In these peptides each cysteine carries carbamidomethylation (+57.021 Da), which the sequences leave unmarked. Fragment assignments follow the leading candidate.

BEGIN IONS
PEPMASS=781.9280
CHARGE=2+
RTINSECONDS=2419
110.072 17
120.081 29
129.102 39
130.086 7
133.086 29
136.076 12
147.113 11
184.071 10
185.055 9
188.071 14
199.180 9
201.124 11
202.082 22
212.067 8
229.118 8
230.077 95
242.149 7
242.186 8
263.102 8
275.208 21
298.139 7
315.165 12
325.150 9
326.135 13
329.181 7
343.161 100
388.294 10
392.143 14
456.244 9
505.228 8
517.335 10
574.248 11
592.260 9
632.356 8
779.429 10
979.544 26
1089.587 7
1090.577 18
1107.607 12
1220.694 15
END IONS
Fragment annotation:
- 147.113: y1 +K
- 275.208: y2 +K
- 388.294: y3 +I
- 517.335: y4 +E
- 632.356: y5 +D
- 779.429: y6 +F
- 979.544: y8 +SL
- 1107.607: y9 +Q
- 1220.694: y10 +L
- 230.077: b2 +ND
- 343.161: b3 +L
- 456.244: b4 +L
- 129.102: y1-H2O
- 130.086: y1-NH3
- 1089.587: y9-H2O
- 1090.577: y9-NH3
- 212.067: b2-H2O
- 325.150: b3-H2O
- 326.135: b3-NH3
- 202.082: a2
- 315.165: a3
- 201.124: int. SL
- 229.118: int. DL
- 242.149: int. LQ
- 242.186: int. IK
- 263.102: int. FD
- 329.181: int. LQS
- 392.143: int. FDE
- 505.228: int. LFDE
- 120.081: immonium F
Best candidate: NDLLQSLFDEIKK (confidence 99%)
Elemental formula: C70H115N17O23; Monoisotopic mass: 1561.8352 Da; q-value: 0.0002; Protein match: 26S proteasome regulatory subunit RPN7, putative (PF3D7_1129200, Q8II71); Taxon: Plasmodium falciparum; Observed mass: 1561.841 Da

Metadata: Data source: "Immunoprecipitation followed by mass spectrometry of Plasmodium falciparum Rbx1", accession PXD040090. Taxon: Plasmodium falciparum 3D7. Conditions of this sample: genotype: episomal PfRbx1-myc expression; treatment: Myc-Trap immunoprecipitation; extract: anti-Myc immunoprecipitate eluate. For digestion, trypsin was used. Spectra were acquired by HCD fragmentation; the instrument was Q Exactive HF.